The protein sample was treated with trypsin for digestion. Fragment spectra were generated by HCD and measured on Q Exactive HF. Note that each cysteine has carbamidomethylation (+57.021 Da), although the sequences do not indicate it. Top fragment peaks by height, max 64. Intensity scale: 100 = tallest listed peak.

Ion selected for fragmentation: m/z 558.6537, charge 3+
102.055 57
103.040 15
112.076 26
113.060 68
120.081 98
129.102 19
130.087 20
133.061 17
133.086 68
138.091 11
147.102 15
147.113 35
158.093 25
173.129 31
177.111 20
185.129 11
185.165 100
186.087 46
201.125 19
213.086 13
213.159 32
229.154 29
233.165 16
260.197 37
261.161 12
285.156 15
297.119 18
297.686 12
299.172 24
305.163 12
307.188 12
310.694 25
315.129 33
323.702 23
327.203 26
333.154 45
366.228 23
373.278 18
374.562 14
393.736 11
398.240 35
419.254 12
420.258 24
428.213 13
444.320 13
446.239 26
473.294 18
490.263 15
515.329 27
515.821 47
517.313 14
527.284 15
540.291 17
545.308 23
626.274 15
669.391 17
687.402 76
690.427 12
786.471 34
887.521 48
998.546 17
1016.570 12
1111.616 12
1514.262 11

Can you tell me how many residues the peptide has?
The peptide is 15 residues long.

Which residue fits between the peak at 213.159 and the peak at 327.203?
A residue mass of 114.043, that of asparagine (N), matches the observed gap of 114.044.

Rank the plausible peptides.
LVNAFLETVENALLK
Confidence in the match: 99%
Other candidates: none

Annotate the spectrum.
y1	147.113
y2	260.197
y3	373.278
y4	444.320
y6	687.402
y7	786.471
y7++	393.736
y8	887.521
y9	1016.570
b2	213.159
b3	327.203
b4	398.240
b5	545.308
y1-H2O	129.102
y1-NH3	130.087
y6-H2O	669.391
y9-H2O	998.546
a2	185.165
a5	517.313
int(VNA)	285.156
int(ENA-H2O)	297.119
int(NAL)	299.172
int(ENA)	315.129
int(NAF)	333.154
int(ENAL)	428.213
int(NAFL)	446.239
imm E	102.055
imm F	120.081

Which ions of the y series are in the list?
y1, y2, y3, y4, y6, y7, y8 and y9.

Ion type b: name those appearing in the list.
b2, b3, b4 and b5.

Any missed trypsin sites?
None present.

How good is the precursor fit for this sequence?
Calculated m/z: 558.6539; error: -0.4 ppm.